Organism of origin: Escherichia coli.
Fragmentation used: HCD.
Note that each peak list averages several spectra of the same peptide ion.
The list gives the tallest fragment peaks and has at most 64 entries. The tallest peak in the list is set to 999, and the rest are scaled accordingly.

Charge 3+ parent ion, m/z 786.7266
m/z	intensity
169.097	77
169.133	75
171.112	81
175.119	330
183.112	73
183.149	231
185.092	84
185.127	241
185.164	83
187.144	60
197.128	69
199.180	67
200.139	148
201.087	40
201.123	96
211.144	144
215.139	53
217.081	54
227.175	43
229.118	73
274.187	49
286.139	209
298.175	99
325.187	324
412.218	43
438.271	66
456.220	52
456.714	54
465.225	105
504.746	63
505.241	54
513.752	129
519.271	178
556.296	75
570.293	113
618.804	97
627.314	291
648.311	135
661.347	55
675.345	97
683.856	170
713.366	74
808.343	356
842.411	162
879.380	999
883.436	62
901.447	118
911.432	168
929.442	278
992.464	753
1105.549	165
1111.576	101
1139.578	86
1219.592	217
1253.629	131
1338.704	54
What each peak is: y1 (175.119); int. PL-CO (183.149); int. SP (185.092); int. IA (185.127); int. II-CO (199.180); int. PL (211.144); int. ES (217.081); int. II (227.175); y2 (274.187); int. SPL (298.175); int. PLN (325.187); int. SPLN (412.218); int. PLNI (438.271); b8-H2O 2+ (456.220); b8-NH3 2+ (456.714); b8 2+ (465.225); b9-H2O 2+ (504.746); b9-NH3 2+ (505.241); b9 2+ (513.752); y4 (519.271); b10 2+ (570.293); b11-NH3 2+ (618.804); b11 2+ (627.314); y5 (648.311); b12-NH3 2+ (675.345); b12 2+ (683.856); b6 (713.366); y6 (808.343); b7 (842.411); y7 (879.380); a8 (901.447); b8-H2O (911.432); b8 (929.442); y8 (992.464); y9 (1105.549); a10 (1111.576); b10 (1139.578); y10 (1219.592); b11 (1253.629)
Suggested sequence: RKEQGNESPLNIIAC[Carbamidomethyl]ENMVR
Match probability: 99%
Formula: C96H164N32O33S2; Theoretical neutral mass: 2357.1580 Da; Cleavages seen: 13 of 19; Species: Escherichia coli; Order not shown by the fragments: R1-N6, N17-M18